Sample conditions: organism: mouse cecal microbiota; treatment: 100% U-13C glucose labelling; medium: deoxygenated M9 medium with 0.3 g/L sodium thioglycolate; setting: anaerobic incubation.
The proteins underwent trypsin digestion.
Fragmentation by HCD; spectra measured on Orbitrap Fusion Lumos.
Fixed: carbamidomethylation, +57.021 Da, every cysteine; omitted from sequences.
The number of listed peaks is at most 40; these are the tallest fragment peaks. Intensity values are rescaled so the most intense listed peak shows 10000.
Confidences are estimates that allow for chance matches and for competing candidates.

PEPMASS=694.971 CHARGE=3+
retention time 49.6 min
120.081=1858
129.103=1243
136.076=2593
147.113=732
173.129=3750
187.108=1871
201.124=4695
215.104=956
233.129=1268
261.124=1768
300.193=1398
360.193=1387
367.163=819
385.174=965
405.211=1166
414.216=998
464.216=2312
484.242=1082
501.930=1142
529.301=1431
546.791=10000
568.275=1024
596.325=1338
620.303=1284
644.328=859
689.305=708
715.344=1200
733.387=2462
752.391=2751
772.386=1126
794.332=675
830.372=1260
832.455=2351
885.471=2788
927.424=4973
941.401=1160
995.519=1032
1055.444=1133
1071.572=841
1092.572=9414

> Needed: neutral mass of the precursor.
It comes to 2081.891 Da, via (m/z − 1.00728) × 3.

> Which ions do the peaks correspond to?
Imm-F (120.08), y1-H2O (129.10), Imm-Y (136.08), y1 (147.11), y4 (405.21), b3 (414.22), y8++ (464.22), y5 (568.28), parent-NH3+++ (689.31), y6 (715.34), b6 (794.33), y7 (830.37), y8 (927.42), b7 (941.40), b8 (1055.44)

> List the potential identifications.
YLHYCGFNTPDFYSGNK
P(correct): 0.99
Probable second peptide in the scan: DVTSVLQDPDGLK (2+), giving b2 (215.10), y5 (529.30), y6 (644.33), y7 (772.39), y8 (885.47), y10 (1071.57)